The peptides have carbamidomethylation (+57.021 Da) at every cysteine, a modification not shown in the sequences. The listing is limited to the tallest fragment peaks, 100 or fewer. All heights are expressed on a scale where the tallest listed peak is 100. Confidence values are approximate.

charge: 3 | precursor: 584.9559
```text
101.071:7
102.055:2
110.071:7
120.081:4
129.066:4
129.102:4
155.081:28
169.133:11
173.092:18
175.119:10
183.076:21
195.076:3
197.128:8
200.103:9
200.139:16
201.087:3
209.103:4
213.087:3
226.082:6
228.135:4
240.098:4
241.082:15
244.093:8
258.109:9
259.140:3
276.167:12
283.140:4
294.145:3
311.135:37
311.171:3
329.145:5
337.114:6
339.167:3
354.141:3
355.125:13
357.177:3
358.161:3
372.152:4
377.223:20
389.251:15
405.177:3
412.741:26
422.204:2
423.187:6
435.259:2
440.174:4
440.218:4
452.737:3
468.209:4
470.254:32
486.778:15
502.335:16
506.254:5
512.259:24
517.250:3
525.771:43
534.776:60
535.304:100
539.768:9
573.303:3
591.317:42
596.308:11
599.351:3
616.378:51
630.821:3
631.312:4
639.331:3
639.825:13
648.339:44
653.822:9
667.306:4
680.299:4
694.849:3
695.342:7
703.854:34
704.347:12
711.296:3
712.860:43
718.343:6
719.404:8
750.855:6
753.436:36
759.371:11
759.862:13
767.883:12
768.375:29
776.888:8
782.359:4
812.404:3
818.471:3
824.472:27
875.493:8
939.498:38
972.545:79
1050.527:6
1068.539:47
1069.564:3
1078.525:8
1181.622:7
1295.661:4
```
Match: EAQENIEDAHNLITR
Confidence in the match: 0.99
Other possibilities: none
Modified residues: none
Chemical formula: C72H117N23O28
Calculated mass: 1751.8438 Da
Explained intensity: 65%
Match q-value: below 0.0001
Protein's organism: Pisum sativum
Stretches of unproven order: none
Interpreted peaks:
m/z 534.776: y9^2
m/z 616.378: y5
m/z 1068.539: y9
m/z 648.339: y11^2
m/z 525.771: y9-H2O^2
m/z 712.860: y12^2
m/z 591.317: y10^2
m/z 939.498: y8
m/z 311.135: b3-H2O
m/z 753.436: y6
m/z 703.854: y12-H2O^2
m/z 470.254: y8^2
m/z 768.375: y13-NH3^2
m/z 824.472: y7
m/z 412.741: y7^2
m/z 183.076: b2-H2O
m/z 377.223: y6^2
m/z 173.092: a2
m/z 200.139: int. NI-CO
m/z 502.335: y4
m/z 389.251: y3
m/z 639.825: y11-NH3^2
m/z 704.347: y12-NH3^2
m/z 767.883: y13-H2O^2
m/z 276.167: y2
m/z 175.119: y1
m/z 258.109: int. QE
m/z 200.103: int. AQ
m/z 776.888: y13^2
m/z 244.093: int. EN
m/z 101.071: immonium Q
m/z 110.071: immonium H
m/z 1181.622: y10
m/z 1050.527: y9-H2O
m/z 226.082: int. EN-H2O
m/z 329.145: b3
m/z 1295.661: y11
m/z 228.135: int. NI
m/z 372.152: int. QEN
m/z 240.098: int. QE-H2O
m/z 440.174: b4-H2O
m/z 209.103: int. AH
m/z 667.306: b6-H2O
m/z 357.177: int. ENI
m/z 639.331: y11-H2O^2
m/z 812.404: y14^2
m/z 201.087: b2
m/z 259.140: y2-NH3
m/z 358.161: int. IED
m/z 599.351: y5-NH3
m/z 339.167: int. ENI-H2O
m/z 354.141: int. QEN-H2O
m/z 102.055: a1
Looks chimeric with: VPPGVSSGSILR/2 at m/z 584.84, with b2 197.128, y7 719.404, y8 818.471, y9 875.493, y10 972.545

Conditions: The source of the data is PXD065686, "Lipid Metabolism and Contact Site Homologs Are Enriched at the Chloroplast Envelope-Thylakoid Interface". In terms of species, the sample is from Lathyrus oleraceus. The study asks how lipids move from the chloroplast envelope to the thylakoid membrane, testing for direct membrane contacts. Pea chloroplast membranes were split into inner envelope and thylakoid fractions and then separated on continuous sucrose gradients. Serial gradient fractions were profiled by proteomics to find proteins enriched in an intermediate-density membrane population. Sample conditions: material: chloroplast membrane fraction; extract: sucrose gradient membrane fraction, in-gel tryptic digest. Proteins were subjected to digestion with trypsin. The data come from Orbitrap Eclipse.